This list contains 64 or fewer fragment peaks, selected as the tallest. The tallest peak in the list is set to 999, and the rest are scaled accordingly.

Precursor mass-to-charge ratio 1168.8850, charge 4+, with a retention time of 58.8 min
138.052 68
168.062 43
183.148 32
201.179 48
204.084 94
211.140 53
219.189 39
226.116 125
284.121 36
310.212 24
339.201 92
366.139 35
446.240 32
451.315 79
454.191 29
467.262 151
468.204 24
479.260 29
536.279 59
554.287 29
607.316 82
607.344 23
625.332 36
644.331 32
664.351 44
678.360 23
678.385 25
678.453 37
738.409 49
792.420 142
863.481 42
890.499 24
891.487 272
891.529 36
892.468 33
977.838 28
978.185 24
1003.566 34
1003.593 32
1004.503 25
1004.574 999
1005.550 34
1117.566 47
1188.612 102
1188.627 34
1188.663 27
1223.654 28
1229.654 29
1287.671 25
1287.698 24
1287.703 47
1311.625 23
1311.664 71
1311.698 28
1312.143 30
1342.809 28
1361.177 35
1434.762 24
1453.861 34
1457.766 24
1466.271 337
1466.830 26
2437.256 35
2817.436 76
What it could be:
  [iTRAQ8plex]-SASQNVIPQLQSALPLVGQTEFNTFEDVRDLYEGGIK[iTRAQ8plex] [0.90]
Mods: an iTRAQ 8-plex tag on the N-terminus and an iTRAQ 8-plex tag on K37; Elemental formula: C194[13C]14H331N53[15N]2O66; Theoretical neutral mass: 4671.4646 Da; Intensity explained: 56%; Bond coverage: 11 of 36; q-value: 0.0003; From protein: Lipoxygenase (Ahy_B09g095845, A0A444XH89); Location: 289-325; Species: Arachis hypogaea; Stretches of unproven order: S1-Q4, P8-L14, P15-L16, G18-Q19, T20-D27, V28-E33, G34-I36
Explained peaks: {"310.212": "internal VIP", "451.315": "y(1)", "467.262": "internal PQLQ", "625.332": "internal PQLQSA", "678.360": "b(4)", "678.453": "y(4)", "792.420": "b(5)", "891.487": "b(6)", "977.838": "y(23)+++", "1004.574": "b(7)", "1223.654": "y(30)+++", "1311.664": "y(20)++", "1361.177": "y(21)++", "1453.861": "y(10)", "1457.766": "y(23)-NH3++", "1466.271": "y(23)++", "2437.256": "y(18)", "2817.436": "y(22)-NH3"}

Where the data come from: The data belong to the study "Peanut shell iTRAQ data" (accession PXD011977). Derived from Arachis hypogaea. Sample conditions: run type: fraction series; material: shell; extract: high-pH reversed-phase peptide fraction; itraq channels: mixed treatment conditions. Enzyme used for proteolysis: trypsin. MS/MS acquired on TripleTOF 5600.